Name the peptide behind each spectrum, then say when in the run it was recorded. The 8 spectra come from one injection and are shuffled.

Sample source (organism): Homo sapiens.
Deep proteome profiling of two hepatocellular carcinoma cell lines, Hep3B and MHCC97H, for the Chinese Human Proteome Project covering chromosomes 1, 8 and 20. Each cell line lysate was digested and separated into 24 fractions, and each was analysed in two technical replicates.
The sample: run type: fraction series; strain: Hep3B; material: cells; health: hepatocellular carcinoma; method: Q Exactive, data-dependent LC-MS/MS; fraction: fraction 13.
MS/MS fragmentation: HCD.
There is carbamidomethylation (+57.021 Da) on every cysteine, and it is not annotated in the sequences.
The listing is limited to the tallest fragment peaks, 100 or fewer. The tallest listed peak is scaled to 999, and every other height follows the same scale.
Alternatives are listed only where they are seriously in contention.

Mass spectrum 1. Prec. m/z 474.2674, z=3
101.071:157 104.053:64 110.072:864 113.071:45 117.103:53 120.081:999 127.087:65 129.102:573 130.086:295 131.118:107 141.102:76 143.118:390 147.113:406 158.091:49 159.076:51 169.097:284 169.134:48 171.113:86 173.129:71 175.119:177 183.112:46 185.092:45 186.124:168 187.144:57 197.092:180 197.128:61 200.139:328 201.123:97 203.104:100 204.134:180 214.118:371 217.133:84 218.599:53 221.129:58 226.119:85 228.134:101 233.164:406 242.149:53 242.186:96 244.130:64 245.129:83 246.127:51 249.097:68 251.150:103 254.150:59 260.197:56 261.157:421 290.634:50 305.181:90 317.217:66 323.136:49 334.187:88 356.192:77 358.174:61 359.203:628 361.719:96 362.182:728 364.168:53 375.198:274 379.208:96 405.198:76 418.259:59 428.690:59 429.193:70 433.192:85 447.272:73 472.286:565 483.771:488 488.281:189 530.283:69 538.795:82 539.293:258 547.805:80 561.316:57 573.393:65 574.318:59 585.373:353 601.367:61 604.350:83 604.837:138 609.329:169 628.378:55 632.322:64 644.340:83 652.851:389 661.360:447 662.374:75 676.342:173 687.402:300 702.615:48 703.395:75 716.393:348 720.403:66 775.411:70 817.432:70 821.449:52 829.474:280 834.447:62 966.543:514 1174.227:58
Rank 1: VNLQHLDLLNNK - 99%
Ion assignments: 110.07 -> immonium H, 129.10 -> y1-H2O, 966.54 -> y8, 483.77 -> y8++, 661.36 -> y11++, 261.16 -> y2, 147.11 -> y1, 652.85 -> y11-NH3++, 214.12 -> b2, 716.39 -> y6, 687.40 -> b6-H2O, 130.09 -> y1-NH3, 829.47 -> y7, 375.20 -> y3, 539.29 -> y9-NH3++, 488.28 -> y4, 197.09 -> b2-NH3, 186.12 -> a2, 101.07 -> immonium Q, 379.21 -> int(LQH), 604.35 -> y10++, 538.80 -> y9-H2O++, 547.81 -> y9++, 356.19 -> int(NLQ), 244.13 -> y2-NH3, 601.37 -> y5, 358.17 -> y3-NH3, 574.32 -> b5-H2O
Eluted at 30.9 min

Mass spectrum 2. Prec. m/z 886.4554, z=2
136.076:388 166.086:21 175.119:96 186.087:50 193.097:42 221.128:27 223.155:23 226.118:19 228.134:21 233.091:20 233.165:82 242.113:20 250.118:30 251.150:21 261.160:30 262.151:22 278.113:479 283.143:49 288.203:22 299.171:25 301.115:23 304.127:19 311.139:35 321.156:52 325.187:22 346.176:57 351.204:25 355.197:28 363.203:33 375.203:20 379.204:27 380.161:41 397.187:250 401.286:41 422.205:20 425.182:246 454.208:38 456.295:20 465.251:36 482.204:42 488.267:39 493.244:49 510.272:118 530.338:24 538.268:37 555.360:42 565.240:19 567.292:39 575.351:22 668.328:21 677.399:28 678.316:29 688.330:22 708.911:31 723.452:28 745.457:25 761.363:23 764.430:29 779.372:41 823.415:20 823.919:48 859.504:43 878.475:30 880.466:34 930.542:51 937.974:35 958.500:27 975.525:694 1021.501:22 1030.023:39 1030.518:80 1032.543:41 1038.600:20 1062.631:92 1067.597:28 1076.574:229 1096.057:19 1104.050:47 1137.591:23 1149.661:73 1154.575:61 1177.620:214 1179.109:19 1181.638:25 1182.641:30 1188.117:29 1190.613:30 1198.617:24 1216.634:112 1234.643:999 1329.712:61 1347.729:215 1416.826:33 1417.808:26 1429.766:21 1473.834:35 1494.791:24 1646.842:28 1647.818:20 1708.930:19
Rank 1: GGYFIGTTPNSFELIR - 99%
Ion assignments: 1234.64 -> y11, 975.53 -> y8, 278.11 -> b3, 136.08 -> immonium Y, 397.19 -> a4, 425.18 -> b4, 1076.57 -> y9, 1347.73 -> y12, 1177.62 -> y10, 510.27 -> a5, 1216.63 -> y11-H2O, 175.12 -> y1, 233.17 -> int(FI-CO), 1329.71 -> y12-H2O, 283.14 -> int(YF-CO), 401.29 -> y3, 779.37 -> b8-H2O, 488.27 -> y8++, 538.27 -> b5, 311.14 -> int(YF), 878.48 -> y7, 261.16 -> int(FI), 250.12 -> a3, 764.43 -> y6, 677.40 -> y5, 958.50 -> y8-NH3, 1494.79 -> y13, 288.20 -> y2, 688.33 -> int(PNSFEL)
Eluted at 42.5 min

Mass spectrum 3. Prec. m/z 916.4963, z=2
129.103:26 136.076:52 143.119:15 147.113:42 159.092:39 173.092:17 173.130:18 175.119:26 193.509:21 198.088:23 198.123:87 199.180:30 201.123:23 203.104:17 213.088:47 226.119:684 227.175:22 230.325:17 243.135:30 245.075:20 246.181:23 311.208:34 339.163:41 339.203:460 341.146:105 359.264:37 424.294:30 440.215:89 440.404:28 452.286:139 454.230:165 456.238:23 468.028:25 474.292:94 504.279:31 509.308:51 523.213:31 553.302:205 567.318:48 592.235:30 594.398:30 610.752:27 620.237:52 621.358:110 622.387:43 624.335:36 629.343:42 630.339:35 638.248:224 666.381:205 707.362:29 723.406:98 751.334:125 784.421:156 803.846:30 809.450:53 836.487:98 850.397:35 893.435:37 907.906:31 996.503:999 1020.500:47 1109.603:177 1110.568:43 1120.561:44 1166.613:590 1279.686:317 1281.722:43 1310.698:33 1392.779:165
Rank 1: VDPQLLGIPDYFDIVK - 99%
Ion assignments: 996.50 -> y8, 226.12 -> int(PQ), 1166.61 -> y10, 339.20 -> int(PQL), 1279.69 -> y11, 638.25 -> int(PDYFD), 553.30 -> b5, 666.38 -> b6, 1109.60 -> y9, 454.23 -> int(DPQL), 1392.78 -> y12, 784.42 -> y6, 452.29 -> int(PQLL), 751.33 -> int(PDYFDI), 621.36 -> y5, 341.15 -> int(DPQ), 836.49 -> b8, 723.41 -> b7, 474.29 -> y4, 440.22 -> b4, 198.12 -> int(PQ-CO), 809.45 -> y14++, 136.08 -> immonium Y, 509.31 -> int(PQLLG), 213.09 -> int(DP), 147.11 -> y1, 359.26 -> y3, 199.18 -> int(LL-CO), 129.10 -> y1-H2O, 246.18 -> y2, 227.18 -> int(LL)
Eluted at 52.0 min

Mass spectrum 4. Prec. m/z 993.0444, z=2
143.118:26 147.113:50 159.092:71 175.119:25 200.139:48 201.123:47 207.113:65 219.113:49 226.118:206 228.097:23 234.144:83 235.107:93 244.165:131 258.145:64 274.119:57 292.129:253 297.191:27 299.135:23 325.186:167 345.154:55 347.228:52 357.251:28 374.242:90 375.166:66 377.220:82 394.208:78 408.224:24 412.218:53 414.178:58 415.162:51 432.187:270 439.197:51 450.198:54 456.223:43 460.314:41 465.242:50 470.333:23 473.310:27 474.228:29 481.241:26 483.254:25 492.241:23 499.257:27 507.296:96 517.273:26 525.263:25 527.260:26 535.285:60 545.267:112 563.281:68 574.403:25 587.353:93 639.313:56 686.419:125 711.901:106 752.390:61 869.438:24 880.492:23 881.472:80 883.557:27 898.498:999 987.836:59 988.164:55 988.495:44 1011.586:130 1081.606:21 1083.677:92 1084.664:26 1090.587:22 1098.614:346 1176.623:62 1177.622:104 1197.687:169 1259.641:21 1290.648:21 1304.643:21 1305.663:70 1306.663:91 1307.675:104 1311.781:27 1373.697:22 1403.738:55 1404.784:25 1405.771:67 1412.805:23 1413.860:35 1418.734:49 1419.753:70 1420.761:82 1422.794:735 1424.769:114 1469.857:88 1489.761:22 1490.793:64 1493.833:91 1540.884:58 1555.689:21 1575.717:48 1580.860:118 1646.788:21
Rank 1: SFGISAPQVSIPDVNVNLK - 90%
Ion assignments: 898.50 -> y8, 1422.79 -> y13, 1098.61 -> y10, 292.13 -> b3, 226.12 -> int(PQ), 1197.69 -> y11, 325.19 -> int(PQV), 1011.59 -> y9, 686.42 -> y6, 1580.86 -> y15, 545.27 -> b6-H2O, 711.90 -> y13++, 235.11 -> b2, 587.35 -> y5, 1493.83 -> y14, 374.24 -> y3, 881.47 -> y8-NH3, 563.28 -> b6, 1405.77 -> y13-NH3, 207.11 -> a2, 258.15 -> int(GIS), 535.29 -> a6, 274.12 -> b3-H2O, 639.31 -> int(PDVNVN), 412.22 -> int(PQVS), 147.11 -> y1, 201.12 -> int(IS), 473.31 -> y4, 525.26 -> int(PDVNV), 1404.78 -> y13-H2O, 880.49 -> y8-H2O, 492.24 -> b5
Eluted at 42.3 min

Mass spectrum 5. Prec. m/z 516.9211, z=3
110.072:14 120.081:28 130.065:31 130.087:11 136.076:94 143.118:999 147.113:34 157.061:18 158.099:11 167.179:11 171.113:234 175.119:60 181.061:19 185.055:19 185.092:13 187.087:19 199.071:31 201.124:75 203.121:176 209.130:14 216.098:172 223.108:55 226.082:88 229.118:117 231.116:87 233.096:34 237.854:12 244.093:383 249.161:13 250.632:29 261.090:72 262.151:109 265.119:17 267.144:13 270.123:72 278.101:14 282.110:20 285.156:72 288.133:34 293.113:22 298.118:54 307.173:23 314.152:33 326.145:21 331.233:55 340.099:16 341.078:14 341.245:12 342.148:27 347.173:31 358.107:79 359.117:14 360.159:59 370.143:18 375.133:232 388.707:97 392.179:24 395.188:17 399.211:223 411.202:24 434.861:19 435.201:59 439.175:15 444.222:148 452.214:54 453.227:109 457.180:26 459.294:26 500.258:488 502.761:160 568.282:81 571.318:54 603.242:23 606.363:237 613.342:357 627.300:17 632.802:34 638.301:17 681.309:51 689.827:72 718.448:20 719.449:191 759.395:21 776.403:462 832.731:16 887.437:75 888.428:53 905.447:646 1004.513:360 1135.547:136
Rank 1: GLNEMVEYITHSR - 99%
Ion assignments: 143.12 -> a2, 905.45 -> y7, 500.26 -> y4, 776.40 -> y6, 244.09 -> int(NE), 1004.51 -> y8, 613.34 -> y5, 171.11 -> b2, 375.13 -> int(NEM), 399.21 -> y3, 203.12 -> int(MV-CO), 216.10 -> int(NE-CO), 502.76 -> y8++, 444.22 -> y7-H2O++, 1135.55 -> y9, 229.12 -> int(VE), 262.15 -> y2, 453.23 -> y7++, 388.71 -> y6++, 136.08 -> immonium Y, 226.08 -> int(NE-H2O), 231.12 -> int(MV), 568.28 -> y9++, 887.44 -> y7-H2O, 201.12 -> int(VE-CO), 689.83 -> y11++, 285.16 -> b3, 261.09 -> int(EM), 175.12 -> y1, 360.16 -> int(EMV), 888.43 -> y7-NH3, 681.31 -> y11-NH3++, 632.80 -> y10++, 233.10 -> int(EM-CO), 250.63 -> y4++, 342.15 -> int(EMV-H2O), 392.18 -> int(VEY), 307.17 -> y5++, 293.11 -> int(EY), 326.15 -> int(THS), 265.12 -> int(EY-CO), 110.07 -> immonium H, 267.14 -> b3-H2O
Probably co-isolated: EWIFQAIK/2 at m/z 517.79, with 147.11 -> y1, 331.23 -> y3, 459.29 -> y4, 606.36 -> y5, 719.45 -> y6
Eluted at 40.1 min

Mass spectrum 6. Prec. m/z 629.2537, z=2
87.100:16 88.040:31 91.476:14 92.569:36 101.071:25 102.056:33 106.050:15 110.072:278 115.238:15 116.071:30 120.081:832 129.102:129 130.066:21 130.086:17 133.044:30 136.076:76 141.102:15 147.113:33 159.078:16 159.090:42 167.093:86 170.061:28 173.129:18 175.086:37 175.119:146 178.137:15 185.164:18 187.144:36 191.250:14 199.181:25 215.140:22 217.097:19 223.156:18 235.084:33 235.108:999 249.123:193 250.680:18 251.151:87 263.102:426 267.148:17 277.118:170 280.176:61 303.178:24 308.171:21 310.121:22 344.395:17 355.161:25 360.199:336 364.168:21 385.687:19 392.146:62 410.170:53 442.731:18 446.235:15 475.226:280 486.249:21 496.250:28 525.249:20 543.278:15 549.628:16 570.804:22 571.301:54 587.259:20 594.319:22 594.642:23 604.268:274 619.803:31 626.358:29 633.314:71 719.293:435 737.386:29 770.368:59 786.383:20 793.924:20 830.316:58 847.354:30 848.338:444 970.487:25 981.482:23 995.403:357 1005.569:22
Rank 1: DFFEDEN(+0.98)GQR - 99%
Ion assignments: 235.11 -> a2, 120.08 -> immonium F, 848.34 -> y7, 719.29 -> y6, 263.10 -> b2, 995.40 -> y8, 360.20 -> y3, 475.23 -> y4, 604.27 -> y5, 249.12 -> int(FE-CO), 277.12 -> int(FE), 175.12 -> y1, 392.15 -> int(FED), 410.17 -> b3, 102.06 -> immonium E, 88.04 -> a1, 101.07 -> immonium Q, 303.18 -> y2
Eluted at 25.8 min

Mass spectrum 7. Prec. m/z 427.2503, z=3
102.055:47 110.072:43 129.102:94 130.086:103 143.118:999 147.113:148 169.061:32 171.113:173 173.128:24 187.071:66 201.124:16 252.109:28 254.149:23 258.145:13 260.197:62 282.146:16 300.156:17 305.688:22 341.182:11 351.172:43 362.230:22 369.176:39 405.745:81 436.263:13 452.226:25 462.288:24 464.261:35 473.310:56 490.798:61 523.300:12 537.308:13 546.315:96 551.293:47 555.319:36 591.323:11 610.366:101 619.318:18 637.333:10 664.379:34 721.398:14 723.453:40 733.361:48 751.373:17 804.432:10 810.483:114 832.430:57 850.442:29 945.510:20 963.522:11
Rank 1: GIEGLSLHNVLK - 99%
Ion assignments: 143.12 -> a2, 171.11 -> b2, 147.11 -> y1, 810.48 -> y7, 130.09 -> y1-NH3, 610.37 -> y5, 546.32 -> y10-H2O++, 129.10 -> y1-H2O, 405.75 -> y7++, 187.07 -> int(EG), 260.20 -> y2, 490.80 -> y9++, 473.31 -> y4, 102.06 -> immonium E, 110.07 -> immonium H, 723.45 -> y6, 555.32 -> y10++, 464.26 -> int(LHNV), 169.06 -> int(EG-H2O), 252.11 -> int(HN), 452.23 -> int(SLHN), 462.29 -> y8++, 173.13 -> int(LS-CO), 362.23 -> y6++, 305.69 -> y5++, 300.16 -> b3, 282.15 -> b3-H2O, 201.12 -> int(LS), 258.15 -> int(GLS)
Eluted at 32.2 min

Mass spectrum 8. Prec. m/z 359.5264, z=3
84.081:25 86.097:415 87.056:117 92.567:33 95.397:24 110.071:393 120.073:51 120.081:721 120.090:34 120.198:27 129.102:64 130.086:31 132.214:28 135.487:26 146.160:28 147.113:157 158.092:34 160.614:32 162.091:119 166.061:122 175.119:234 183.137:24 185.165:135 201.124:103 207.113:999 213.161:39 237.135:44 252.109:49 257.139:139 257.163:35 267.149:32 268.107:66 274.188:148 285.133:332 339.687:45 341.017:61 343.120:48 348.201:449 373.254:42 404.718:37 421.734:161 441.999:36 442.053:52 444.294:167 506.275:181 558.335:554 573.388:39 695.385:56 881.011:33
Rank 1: SFFHNAVVR - 99%
Ion assignments: 207.11 -> a2, 120.08 -> immonium F, 558.34 -> y5, 348.20 -> y6++, 110.07 -> immonium H, 285.13 -> int(FH), 175.12 -> y1, 444.29 -> y4, 421.73 -> y7++, 274.19 -> y2, 257.14 -> int(FH-CO), 87.06 -> immonium N, 252.11 -> int(HN), 339.69 -> y6-NH3++, 373.25 -> y3, 257.16 -> y2-NH3, 158.09 -> y1-NH3
Eluted at 23.6 min